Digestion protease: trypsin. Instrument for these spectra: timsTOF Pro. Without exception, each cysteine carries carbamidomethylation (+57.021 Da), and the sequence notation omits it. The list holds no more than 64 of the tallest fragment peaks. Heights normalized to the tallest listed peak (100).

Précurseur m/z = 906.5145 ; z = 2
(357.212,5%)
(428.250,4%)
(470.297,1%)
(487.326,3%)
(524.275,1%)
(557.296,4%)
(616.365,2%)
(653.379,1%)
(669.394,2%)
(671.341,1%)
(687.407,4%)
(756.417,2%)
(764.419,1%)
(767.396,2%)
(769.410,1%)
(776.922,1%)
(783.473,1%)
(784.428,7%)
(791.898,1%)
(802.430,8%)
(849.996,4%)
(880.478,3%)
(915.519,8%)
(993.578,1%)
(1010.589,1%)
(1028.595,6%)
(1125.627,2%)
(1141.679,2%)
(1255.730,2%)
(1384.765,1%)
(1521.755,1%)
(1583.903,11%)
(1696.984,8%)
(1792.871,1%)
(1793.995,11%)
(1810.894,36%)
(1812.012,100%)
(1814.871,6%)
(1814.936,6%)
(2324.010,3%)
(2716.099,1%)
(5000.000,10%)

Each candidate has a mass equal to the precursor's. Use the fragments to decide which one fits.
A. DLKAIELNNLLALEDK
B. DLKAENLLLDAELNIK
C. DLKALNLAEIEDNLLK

Answer: B

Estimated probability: 99%
Fragment matches: 357.212 (b3); 428.250 (b4); 470.297 (y4-NH3); 487.326 (y4); 557.296 (b5); 616.365 (y5); 669.394 (y6-H2O); 671.341 (b6); 687.407 (y6); 767.396 (b7-NH3); 776.922 (b14^2); 784.428 (b7); 802.430 (y7); 880.478 (b8-NH3); 915.519 (y8); 993.578 (b9-NH3); 1010.589 (b9); 1028.595 (y9); 1125.627 (b10); 1141.679 (y10); 1255.730 (y11); 1384.765 (y12); 1583.903 (y14); 1696.984 (y15); 1812.012 (parent)